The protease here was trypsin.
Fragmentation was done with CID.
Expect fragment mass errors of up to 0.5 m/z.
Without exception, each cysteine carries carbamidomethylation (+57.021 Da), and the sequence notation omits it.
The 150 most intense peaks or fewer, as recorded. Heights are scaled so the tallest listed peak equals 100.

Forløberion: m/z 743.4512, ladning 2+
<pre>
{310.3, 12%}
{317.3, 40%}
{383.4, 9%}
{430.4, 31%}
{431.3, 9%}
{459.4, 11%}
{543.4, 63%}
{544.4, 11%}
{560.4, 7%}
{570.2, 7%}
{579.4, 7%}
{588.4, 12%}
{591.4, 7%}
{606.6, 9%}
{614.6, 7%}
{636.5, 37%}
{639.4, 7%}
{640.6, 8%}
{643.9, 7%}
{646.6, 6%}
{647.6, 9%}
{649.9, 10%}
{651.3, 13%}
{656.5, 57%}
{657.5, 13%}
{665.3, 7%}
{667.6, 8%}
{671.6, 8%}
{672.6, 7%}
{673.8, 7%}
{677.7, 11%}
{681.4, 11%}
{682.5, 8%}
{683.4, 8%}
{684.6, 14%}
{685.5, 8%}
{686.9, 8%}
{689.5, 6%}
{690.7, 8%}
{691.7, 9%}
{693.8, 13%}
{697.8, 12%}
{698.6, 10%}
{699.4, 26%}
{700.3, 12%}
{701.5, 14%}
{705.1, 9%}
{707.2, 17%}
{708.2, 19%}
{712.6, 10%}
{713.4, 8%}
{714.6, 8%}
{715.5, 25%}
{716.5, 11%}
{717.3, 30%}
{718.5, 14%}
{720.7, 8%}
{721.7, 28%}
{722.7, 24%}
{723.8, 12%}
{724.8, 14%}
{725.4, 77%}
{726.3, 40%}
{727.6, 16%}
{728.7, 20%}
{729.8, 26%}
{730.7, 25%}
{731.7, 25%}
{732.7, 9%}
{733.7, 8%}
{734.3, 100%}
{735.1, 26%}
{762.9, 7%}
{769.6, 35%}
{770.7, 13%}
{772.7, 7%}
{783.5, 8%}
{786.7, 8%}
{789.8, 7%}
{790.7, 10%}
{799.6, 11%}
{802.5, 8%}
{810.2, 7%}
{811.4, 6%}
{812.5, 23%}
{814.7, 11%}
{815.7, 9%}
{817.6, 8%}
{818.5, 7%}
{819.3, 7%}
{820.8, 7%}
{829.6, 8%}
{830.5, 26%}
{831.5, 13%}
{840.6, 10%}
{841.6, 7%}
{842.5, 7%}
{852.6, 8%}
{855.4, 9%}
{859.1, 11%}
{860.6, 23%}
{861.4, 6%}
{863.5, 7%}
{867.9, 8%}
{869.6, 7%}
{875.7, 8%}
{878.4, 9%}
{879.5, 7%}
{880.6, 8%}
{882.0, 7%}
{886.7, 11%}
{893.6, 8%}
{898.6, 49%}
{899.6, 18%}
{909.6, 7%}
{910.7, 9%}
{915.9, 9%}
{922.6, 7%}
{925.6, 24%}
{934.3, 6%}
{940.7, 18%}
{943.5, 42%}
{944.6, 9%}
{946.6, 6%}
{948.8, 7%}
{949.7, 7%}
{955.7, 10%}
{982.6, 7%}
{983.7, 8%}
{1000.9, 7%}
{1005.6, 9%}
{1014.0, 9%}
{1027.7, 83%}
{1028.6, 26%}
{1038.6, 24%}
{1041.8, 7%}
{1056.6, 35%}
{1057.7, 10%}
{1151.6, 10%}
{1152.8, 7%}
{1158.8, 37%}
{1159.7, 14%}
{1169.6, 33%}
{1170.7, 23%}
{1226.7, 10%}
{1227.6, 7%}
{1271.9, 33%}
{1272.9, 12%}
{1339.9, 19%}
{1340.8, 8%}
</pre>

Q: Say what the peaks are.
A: y3 +GLK (317.3), y4 +L (430.4), y5 +L (543.4), y6 +L (656.5), y7 +I (769.6), y8 +E (898.6), y9 +E (1027.7), y10 +M (1158.8), y11 +L (1271.9), y11 2+ (636.5), b5 (588.4), b6 +E (717.3), b7 +I (830.5), b8 +L (943.5), b9 +L (1056.6), b10 +L (1169.6), b11 +G (1226.7), b12 +L (1339.9), y6-NH3 (639.4), y8-H2O (880.6), b6-H2O (699.4), b8-H2O (925.6), b9-H2O (1038.6), a5 (560.4), parent-H2O 2+ (734.3), y4 isotope (431.3), y5 isotope (544.4), y6 isotope (657.5), b6-H2O isotope (700.3), b6 isotope (718.5), y7 isotope (770.7), b7 isotope (831.5), y8 isotope (899.6), b8 isotope (944.6), y9 isotope (1028.6), b9 isotope (1057.7), y10 isotope (1159.7), b10 isotope (1170.7), b11 isotope (1227.6), y11 isotope (1272.9), b12 isotope (1340.8)

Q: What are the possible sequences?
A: LTLMEEILLLGLK
Confidence in the match: 0.99